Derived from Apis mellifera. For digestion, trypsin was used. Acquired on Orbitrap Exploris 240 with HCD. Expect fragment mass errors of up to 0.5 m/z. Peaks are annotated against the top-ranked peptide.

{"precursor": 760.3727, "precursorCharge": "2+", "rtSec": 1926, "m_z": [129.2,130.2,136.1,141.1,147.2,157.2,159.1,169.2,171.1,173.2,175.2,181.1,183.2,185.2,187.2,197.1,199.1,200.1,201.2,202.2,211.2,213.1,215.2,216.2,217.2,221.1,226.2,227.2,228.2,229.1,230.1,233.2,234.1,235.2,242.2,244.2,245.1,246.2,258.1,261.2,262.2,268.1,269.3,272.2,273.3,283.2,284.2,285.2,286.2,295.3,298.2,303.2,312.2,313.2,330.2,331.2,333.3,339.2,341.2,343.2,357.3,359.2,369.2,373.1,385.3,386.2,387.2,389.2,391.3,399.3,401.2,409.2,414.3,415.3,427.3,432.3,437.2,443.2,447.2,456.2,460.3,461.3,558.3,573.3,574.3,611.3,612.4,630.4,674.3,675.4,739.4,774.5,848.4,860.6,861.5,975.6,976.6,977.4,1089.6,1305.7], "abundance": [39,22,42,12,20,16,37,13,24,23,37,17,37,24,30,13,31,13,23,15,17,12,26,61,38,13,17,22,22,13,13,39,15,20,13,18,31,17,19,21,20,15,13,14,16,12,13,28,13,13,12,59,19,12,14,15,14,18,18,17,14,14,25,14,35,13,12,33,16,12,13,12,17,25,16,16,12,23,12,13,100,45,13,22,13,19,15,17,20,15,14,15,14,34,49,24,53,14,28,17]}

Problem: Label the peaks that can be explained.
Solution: 175.2 = y1 +R; 262.2 = y2 +S; 460.3 = y4 +PT; 573.3 = y5 +I; 674.3 = y6 +T; 860.6 = y7 +W; 975.6 = y8 +D; 216.2 = b2 +TN; 303.2 = b3 +S; 432.3 = b4 +E; 157.2 = y1-18; 244.2 = y2-18; 443.2 = y4-17; 199.1 = b2-17; 285.2 = b3-18; 414.3 = b4-18; 415.3 = b4-17; 159.1 = imm. W

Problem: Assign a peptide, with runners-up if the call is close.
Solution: TNSEIDWTIPTSR [0.99]

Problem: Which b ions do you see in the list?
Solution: b2, b3 and b4.

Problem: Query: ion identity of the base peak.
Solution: The ion y4 accounts for m/z 460.3: the last 4 residues (PTSR), charge 1+.